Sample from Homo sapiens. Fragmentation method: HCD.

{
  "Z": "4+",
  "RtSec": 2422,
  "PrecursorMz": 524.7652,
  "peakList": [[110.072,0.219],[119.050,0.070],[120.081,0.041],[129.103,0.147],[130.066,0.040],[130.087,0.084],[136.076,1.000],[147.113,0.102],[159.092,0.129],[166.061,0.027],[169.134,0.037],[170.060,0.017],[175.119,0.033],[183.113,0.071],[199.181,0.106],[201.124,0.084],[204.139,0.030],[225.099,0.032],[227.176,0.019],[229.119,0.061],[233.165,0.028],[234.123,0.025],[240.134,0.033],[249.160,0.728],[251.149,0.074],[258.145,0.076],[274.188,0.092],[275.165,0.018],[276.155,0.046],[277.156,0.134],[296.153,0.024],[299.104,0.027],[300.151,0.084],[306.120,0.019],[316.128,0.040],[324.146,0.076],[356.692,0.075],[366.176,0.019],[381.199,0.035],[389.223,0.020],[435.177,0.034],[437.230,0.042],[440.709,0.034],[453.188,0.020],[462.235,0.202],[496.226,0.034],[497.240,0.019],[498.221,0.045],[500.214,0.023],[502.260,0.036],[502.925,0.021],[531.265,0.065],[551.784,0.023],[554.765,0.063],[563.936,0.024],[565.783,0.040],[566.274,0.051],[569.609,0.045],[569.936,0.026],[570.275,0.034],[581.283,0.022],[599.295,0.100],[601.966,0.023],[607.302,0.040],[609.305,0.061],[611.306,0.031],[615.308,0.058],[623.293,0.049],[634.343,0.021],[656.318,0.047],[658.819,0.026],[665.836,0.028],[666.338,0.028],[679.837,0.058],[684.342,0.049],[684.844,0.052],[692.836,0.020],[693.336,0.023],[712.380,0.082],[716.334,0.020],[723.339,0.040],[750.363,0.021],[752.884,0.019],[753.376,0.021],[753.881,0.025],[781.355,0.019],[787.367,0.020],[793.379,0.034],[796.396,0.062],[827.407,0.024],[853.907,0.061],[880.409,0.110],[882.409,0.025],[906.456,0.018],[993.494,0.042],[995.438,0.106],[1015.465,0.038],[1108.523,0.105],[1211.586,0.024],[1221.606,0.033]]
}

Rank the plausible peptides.
YLLDSHRPVGMDIHWEK [0.99]

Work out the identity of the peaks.
110.072 -> immonium H, 129.103 -> y1-H2O+, 130.066 -> y2-NH3++, 130.087 -> y1-NH3+, 136.076 -> immonium Y, 147.113 -> y1+, 159.092 -> immonium W, 199.181 -> internal LL-CO, 201.124 -> internal LD-CO, 225.099 -> internal SH, 227.176 -> internal LL, 229.119 -> internal LD, 249.160 -> a2+, 251.149 -> internal IH, 258.145 -> y2-H2O+, 276.155 -> y2+, 277.156 -> b2+, 296.153 -> internal HW-CO, 300.151 -> y4++, 316.128 -> internal WE, 324.146 -> internal HW, 356.692 -> y5++, 366.176 -> internal DIH, 381.199 -> internal SHR, 435.177 -> internal HWE-H2O, 437.230 -> internal IHW, 453.188 -> internal HWE, 462.235 -> y3+, 496.226 -> internal DSHR, 502.260 -> y12+++, 531.265 -> y13+++, 566.274 -> internal IHWE, 569.609 -> y14+++, 581.283 -> y4-H2O+, 599.295 -> y4+, 607.302 -> y15+++, 684.342 -> y11++, 684.844 -> y11++ isotope, 692.836 -> b12++, 693.336 -> b12++ isotope, 712.380 -> y5+, 752.884 -> y12++, 796.396 -> y13++, 827.407 -> y6+, 853.907 -> y14++, 1015.465 -> y8+, 1211.586 -> y10+

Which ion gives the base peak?
m/z 136.076 is identified as immonium Y, representing the immonium ion of tyrosine.

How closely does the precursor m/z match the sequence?
The m/z should be 524.7650 in theory, so the error is +0.4 ppm.

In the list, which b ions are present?
b2 and b12.